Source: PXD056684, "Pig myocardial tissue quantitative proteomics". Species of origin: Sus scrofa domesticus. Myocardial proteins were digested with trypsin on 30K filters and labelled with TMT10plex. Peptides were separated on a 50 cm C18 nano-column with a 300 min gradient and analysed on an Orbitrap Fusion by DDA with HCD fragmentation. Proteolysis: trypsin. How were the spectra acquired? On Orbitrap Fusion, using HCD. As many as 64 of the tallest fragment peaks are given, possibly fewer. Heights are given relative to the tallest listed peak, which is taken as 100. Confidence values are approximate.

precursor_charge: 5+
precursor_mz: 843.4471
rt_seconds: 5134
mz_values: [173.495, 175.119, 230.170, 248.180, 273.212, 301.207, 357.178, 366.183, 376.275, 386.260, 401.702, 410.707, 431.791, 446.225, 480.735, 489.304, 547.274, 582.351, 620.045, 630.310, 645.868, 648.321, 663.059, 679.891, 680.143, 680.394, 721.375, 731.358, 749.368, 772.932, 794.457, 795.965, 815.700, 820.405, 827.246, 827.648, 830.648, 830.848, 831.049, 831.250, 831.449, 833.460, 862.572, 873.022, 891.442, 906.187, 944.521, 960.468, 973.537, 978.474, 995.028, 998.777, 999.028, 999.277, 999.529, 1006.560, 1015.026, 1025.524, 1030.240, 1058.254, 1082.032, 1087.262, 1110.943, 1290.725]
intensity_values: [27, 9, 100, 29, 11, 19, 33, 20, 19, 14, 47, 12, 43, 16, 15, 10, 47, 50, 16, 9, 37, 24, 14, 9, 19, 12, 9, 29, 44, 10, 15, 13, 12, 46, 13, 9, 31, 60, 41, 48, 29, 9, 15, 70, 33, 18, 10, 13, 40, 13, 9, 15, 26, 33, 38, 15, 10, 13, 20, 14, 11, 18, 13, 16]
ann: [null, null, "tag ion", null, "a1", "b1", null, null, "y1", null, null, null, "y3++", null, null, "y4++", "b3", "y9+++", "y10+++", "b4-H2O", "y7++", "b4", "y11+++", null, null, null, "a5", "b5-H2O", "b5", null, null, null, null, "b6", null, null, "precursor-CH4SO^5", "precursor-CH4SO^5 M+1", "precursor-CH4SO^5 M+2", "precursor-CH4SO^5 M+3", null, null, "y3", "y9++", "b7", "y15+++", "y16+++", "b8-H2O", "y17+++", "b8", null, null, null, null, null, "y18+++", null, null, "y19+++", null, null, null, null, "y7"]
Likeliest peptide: [+229.1629]-AMDTTAASM[+15.9949]AVSDEK[+229.1629]QDEIPK[+229.1629]PSEDK[+229.1629]EK[+229.1629] - 99%
Elemental formula: C165[13C]20H307N38[15N]5O62S2
Precursor mass error: -3.9 ppm
Bond coverage: 19 of 27
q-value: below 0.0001
Precursor neutral mass: 4212.199 Da